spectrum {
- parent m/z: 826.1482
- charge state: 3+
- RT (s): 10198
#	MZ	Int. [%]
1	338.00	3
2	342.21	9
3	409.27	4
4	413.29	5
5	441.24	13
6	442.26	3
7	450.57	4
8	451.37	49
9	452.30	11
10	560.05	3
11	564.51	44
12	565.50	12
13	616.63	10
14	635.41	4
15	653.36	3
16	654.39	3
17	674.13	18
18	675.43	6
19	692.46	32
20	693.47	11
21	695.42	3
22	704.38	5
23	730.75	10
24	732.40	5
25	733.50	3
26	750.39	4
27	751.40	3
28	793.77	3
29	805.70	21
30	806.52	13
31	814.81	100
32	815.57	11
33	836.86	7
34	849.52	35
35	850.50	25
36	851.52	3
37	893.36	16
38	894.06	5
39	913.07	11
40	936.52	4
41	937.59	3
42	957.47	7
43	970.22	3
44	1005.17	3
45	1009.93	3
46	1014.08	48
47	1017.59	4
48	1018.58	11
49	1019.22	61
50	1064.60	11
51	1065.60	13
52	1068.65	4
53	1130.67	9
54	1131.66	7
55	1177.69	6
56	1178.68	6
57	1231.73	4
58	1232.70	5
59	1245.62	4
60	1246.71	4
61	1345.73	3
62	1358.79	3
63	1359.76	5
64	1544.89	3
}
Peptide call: LIDVPDPVPALDLGQQLQLK[+304.2071] - 99%
PTMs: a TMTpro tag on K20
Formula: C107[13C]7H191N25[15N]2O33
Theoretical neutral mass: 2475.4273 Da
Mass error: -1.8 ppm
Cleavages seen: 13 of 19
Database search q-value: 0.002
Protein match: Homeobox protein cut-like 1 (CUX1, P39880)
Residues: 85-104
Organism: Homo sapiens
Order taken from the database: L1-D3, P9-A10, G14-L17
Matched peaks: b3 (342.21) | a4 (413.29) | b4 (441.24) | b4 isotope (442.26) | y1 (451.37) | y1 isotope (452.30) | y7++ (560.05) | y2 (564.51) | y2 isotope (565.50) | y8++ (616.63) | b6-H2O (635.41) | b6 (653.36) | y9++ (674.13) | y3-NH3 (675.43) | y3 (692.46) | y3 isotope (693.47) | y10++ (730.75) | b7-H2O (732.40) | b7-H2O isotope (733.50) | b7 (750.39) | y4 or y12-H2O++ (805.70) | y12++ (814.81) | b8 (849.52) | b8 isotope (850.50) | b17++ (893.36) | y15++ (970.22) | b10 (1017.59) | y16++ (1018.58) | b11 (1130.67) | b11 isotope (1131.66) | y8 (1231.73) | b12 (1245.62) | b13 (1358.79)

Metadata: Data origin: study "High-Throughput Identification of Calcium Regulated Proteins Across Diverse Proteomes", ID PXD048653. Sample from Homo sapiens. Protease: trypsin. The instrument in this experiment was Orbitrap Eclipse; ions were fragmented by CID. The fragment scans are low resolution (about ±0.5 m/z).